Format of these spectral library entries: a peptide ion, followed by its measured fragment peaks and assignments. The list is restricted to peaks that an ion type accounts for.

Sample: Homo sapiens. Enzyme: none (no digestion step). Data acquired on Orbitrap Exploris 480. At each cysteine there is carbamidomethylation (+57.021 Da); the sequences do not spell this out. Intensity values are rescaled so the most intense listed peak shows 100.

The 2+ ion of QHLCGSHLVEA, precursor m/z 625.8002
110.071 = 30 = imm H
201.087 = 50 = y2-H2O
219.098 = 18 = y2
229.119 = 28 = internal VE
248.114 = 17 = b2-H2O
249.098 = 60 = b2-NH3
266.125 = 23 = b2
401.675 = 67 = b7-H2O++
402.169 = 67 = b7-NH3++
410.680 = 48 = b7++
458.217 = 64 = b8-H2O++
458.711 = 82 = b8-NH3++
467.222 = 53 = b8++
507.751 = 44 = b9-H2O++
508.246 = 49 = b9-NH3++
516.756 = 28 = b9++
572.273 = 47 = b10-H2O++
572.768 = 63 = b10-NH3++
581.280 = 23 = b10++
616.797 = 87 = parent-H2O++
617.293 = 100 = parent-NH3++
802.343 = 25 = b7-H2O
803.329 = 44 = b7-NH3
820.354 = 21 = b7
872.394 = 27 = y8
916.413 = 27 = b8-NH3
933.436 = 15 = b8
985.478 = 37 = y9
1015.480 = 23 = b9-NH3
Match confidence: 0.99

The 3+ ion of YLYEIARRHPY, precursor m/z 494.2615
102.055 = 3 = imm E
110.071 = 3 = imm H
136.076 = 53 = imm Y
249.160 = 27 = a2
277.155 = 5 = b2
279.134 = 4 = y2
456.763 = 3 = y7++
521.285 = 11 = y8++
594.303 = 5 = y9-NH3++
602.816 = 100 = y9++
650.845 = 3 = y10-NH3++
659.358 = 43 = y10++
Match confidence: 0.99

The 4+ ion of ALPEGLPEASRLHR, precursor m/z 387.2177
157.134 = 72 = a2
175.119 = 24 = y1
185.129 = 18 = b2
199.108 = 28 = internal PE-CO
227.102 = 20 = internal PE
284.124 = 30 = internal PEG
322.514 = 50 = y8+++
370.220 = 46 = y6++
397.209 = 24 = internal LPEG
425.736 = 21 = y7-H2O++
434.741 = 41 = y7++
454.581 = 60 = y12+++
468.245 = 14 = b5
474.755 = 10 = y8-NH3++
483.268 = 100 = y8++
568.320 = 64 = y10++
632.842 = 70 = y11++
Match confidence: 0.99

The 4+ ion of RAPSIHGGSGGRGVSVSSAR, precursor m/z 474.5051
110.071 = 58 = imm H
175.119 = 4 = y1
331.690 = 19 = b6++
360.201 = 7 = b7++
412.231 = 8 = b4
420.220 = 3 = y4
457.568 = 34 = y15+++
470.001 = 6 = parent-H2O++++
470.249 = 12 = parent-NH3++++
470.498 = 10 = parent-NH3++++ isotope
497.321 = 17 = a5
516.780 = 3 = y11++
525.315 = 46 = b5
560.303 = 4 = y12++
588.809 = 17 = y13++
606.319 = 4 = y6
608.308 = 4 = y14-H2O++
617.319 = 100 = y14++
685.845 = 10 = y15++
762.412 = 3 = y8
Match confidence: 0.99

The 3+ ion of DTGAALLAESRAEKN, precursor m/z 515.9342
189.087 = 81 = a2
199.072 = 17 = b2-H2O
200.103 = 24 = internal GAA
217.082 = 36 = b2
256.094 = 34 = b3-H2O
313.187 = 15 = internal GAAL
452.728 = 24 = y8++
509.270 = 47 = y9++
509.929 = 14 = parent-H2O+++
565.812 = 39 = y10++
601.331 = 60 = y11++
636.849 = 18 = y12++
665.361 = 100 = y13++
833.414 = 24 = y7
904.450 = 55 = y8
1017.535 = 32 = y9
Match confidence: 0.99